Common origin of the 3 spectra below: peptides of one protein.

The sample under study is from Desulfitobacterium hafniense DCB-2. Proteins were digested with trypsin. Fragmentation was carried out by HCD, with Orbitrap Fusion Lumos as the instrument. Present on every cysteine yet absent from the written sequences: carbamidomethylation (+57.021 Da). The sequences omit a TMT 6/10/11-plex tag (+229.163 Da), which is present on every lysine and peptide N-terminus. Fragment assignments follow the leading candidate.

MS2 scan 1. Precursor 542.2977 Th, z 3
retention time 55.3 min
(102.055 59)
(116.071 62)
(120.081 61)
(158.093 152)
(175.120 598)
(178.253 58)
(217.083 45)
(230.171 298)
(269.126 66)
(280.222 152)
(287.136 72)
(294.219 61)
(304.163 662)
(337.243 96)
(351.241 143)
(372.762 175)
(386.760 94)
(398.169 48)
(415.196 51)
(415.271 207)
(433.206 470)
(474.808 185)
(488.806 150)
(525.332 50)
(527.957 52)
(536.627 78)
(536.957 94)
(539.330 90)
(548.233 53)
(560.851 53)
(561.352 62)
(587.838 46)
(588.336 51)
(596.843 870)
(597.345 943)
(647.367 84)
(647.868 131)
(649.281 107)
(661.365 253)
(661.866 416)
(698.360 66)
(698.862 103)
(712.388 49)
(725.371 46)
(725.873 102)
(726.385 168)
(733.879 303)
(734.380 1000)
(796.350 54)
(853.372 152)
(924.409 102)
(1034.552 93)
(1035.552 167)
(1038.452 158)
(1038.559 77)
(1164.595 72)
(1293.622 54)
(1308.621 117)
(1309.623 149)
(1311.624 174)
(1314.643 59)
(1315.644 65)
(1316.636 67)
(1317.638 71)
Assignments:
175.120	y1 +R
304.163	y2 +E
433.206	y3 +E
548.233	y4 +D
649.281	y5 +T
796.350	y6 +F
853.372	y7 +G
924.409	y8 +A
1038.452	y9 +N
294.219	b1²⁺ +K
351.241	b2²⁺ +N
386.760	b3²⁺ +A
415.271	b4²⁺ +G
488.806	b5²⁺ +F
539.330	b6²⁺ +T
596.843	b7²⁺ +D
661.365	b8²⁺ +E
158.093	y1-NH3
287.136	y2-NH3
415.196	y3-H2O
587.838	b7-H2O²⁺
536.627	precursor-NH3³⁺
217.083	internal TD
102.055	E immonium
120.081	F immonium
230.171	whole tag
536.957	precursor-NH3³⁺+i
588.336	b7-H2O²⁺+i
597.345	b7²⁺+i
Peptide matches: {"KNAGFTDEER": 0.99}

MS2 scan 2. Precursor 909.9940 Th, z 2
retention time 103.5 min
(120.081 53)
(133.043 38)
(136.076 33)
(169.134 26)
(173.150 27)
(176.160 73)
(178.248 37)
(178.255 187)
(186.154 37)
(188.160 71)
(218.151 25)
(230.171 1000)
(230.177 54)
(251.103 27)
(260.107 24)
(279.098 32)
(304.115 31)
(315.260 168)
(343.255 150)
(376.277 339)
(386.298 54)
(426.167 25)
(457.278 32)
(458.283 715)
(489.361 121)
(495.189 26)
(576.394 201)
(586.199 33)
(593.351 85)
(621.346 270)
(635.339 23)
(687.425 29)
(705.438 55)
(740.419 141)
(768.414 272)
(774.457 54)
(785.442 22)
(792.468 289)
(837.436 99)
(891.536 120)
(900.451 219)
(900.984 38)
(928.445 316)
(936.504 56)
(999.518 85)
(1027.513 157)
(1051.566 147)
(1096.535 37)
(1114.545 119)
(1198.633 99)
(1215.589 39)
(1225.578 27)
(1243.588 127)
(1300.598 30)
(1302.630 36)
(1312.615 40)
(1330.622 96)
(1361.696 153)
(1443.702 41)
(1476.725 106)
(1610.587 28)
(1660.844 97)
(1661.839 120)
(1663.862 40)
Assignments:
376.277	y1 +K
489.361	y2 +L
576.394	y3 +S
705.438	y4 +E
792.468	y5 +S
891.536	y6 +V
1051.566	y7 +C
1198.633	y8 +F
1361.696	y9 +Y
1476.725	y10 +D
343.255	b1 +I
458.283	b2 +D
621.346	b3 +Y
768.414	b4 +F
928.445	b5 +C
1027.513	b6 +V
1114.545	b7 +S
1243.588	b8 +E
1330.622	b9 +S
1443.702	b10 +L
687.425	y4-H2O
774.457	y5-H2O
1096.535	b7-H2O
1225.578	b8-H2O
1312.615	b9-H2O
315.260	a1
593.351	a3
740.419	a4
900.451	a5
999.518	a6
1215.589	a8
1302.630	a9
900.984	precursor-H2O²⁺
251.103	internal DY-CO
260.107	internal CV
279.098	internal DY
304.115	internal SES
426.167	internal DYF
586.199	internal DYFC
120.081	F immonium
133.043	C(cam) immonium
136.076	Y immonium
230.171	whole tag
Peptide matches: {"IDYFCVSESLK": 0.99}

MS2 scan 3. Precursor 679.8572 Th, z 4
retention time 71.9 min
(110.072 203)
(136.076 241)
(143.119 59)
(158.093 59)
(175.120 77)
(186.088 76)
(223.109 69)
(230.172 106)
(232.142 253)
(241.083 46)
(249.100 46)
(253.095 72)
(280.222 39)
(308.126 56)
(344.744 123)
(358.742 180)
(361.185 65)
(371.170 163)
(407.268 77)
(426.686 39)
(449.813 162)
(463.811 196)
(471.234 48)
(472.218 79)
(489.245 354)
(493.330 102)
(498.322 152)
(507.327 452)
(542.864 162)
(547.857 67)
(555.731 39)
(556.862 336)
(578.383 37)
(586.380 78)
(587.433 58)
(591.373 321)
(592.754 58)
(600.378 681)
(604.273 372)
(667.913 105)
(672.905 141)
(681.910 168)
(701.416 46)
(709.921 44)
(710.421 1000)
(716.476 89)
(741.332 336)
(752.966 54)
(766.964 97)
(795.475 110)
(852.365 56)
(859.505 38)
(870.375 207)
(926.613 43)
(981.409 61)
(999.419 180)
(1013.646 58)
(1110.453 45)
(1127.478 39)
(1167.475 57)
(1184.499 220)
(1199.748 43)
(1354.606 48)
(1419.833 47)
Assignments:
175.120	y1 +R
232.142	y2 +G
361.185	y3 +E
489.245	y4 +Q
604.273	y5 +D
741.332	y6 +H
371.170	y6²⁺
870.375	y7 +E
999.419	y8 +E
1127.478	y9 +Q
1184.499	y10 +G
592.754	y10²⁺
1354.606	y12 +GI
587.433	b1 +K
716.476	b2 +E
358.742	b2²⁺
407.268	b3²⁺ +P
926.613	b4 +L
463.811	b4²⁺
1013.646	b5 +S
507.327	b5²⁺
556.862	b6²⁺ +V
1199.748	b7 +S
600.378	b7²⁺
681.910	b8²⁺ +Y
1419.833	b9 +G
710.421	b9²⁺
766.964	b10²⁺ +I
795.475	b11²⁺ +G
859.505	b12²⁺ +Q
158.093	y1-NH3
471.234	y4-H2O
472.218	y4-NH3
852.365	y7-H2O
426.686	y7-H2O²⁺
981.409	y8-H2O
1110.453	y9-NH3
555.731	y9-NH3²⁺
1167.475	y10-NH3
498.322	b5-H2O²⁺
547.857	b6-H2O²⁺
591.373	b7-H2O²⁺
672.905	b8-H2O²⁺
701.416	b9-H2O²⁺
186.088	internal GQ
253.095	internal HD
308.126	internal SYG
110.072	H immonium
136.076	Y immonium
230.172	whole tag
Peptide matches: {"KEPLSVSYGIGQEEHDQEGR": 0.99}

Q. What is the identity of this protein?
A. Exodeoxyribonuclease III Xth (Dhaf_4586, B8FWT9).

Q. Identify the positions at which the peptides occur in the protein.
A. KEPLSVSYGIGQEEHDQEGR (71-90), KNAGFTDEER (162-171), IDYFCVSESLK (215-225).

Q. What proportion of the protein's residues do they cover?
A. 16% (41 of 250 residues).